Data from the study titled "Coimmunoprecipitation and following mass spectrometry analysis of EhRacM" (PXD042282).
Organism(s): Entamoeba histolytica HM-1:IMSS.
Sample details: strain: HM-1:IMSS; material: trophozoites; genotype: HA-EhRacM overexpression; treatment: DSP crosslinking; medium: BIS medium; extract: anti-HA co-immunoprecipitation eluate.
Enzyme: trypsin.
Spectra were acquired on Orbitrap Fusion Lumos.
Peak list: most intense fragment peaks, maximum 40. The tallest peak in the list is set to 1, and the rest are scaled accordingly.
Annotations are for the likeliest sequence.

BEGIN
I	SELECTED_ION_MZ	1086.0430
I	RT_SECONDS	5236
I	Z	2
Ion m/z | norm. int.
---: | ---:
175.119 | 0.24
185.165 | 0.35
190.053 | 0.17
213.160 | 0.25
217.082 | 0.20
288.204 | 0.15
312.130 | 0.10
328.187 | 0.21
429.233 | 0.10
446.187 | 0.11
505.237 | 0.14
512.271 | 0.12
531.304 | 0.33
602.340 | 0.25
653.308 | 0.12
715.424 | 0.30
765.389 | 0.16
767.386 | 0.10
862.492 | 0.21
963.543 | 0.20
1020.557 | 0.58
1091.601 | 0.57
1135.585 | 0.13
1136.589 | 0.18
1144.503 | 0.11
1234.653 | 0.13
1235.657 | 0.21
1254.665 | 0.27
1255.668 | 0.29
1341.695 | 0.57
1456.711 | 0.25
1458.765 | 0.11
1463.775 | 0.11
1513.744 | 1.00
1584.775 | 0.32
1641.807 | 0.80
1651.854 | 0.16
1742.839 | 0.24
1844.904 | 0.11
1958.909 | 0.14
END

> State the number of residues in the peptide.
The peptide is 21 residues long.

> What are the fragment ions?
175.119	y1 +R
288.204	y2 +L
531.304	y4 +GW
602.340	y5 +A
715.424	y6 +L
862.492	y7 +F
963.543	y8 +T
1020.557	y9 +G
1091.601	y10 +A
1254.665	y11 +Y
1341.695	y12 +S
1456.711	y13 +D
1513.744	y14 +G
1584.775	y15 +A
1641.807	y16 +G
1742.839	y17 +T
1958.909	y19 +DT
213.160	b2 +IV
328.187	b3 +D
429.233	b4 +T
512.271	b5-H2O
185.165	a2
217.082	internal DT
1255.668	y11 13C

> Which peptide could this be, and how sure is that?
{"IVDTTGAGDSYAGTFLAGWLR": "almost certain"}

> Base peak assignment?
What appears at m/z 1513.744 is y14, namely the last 14 residues (GDSYAGTFLAGWLR), charge 1+.

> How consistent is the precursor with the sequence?
Calculated m/z 1086.0420 implies an error of +0.9 ppm.

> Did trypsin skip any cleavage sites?
No missed sites.

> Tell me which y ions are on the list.
y1, y2, y4, y5, y6, y7, y8, y9, y10, y11, y12, y13, y14, y15, y16, y17 and y19.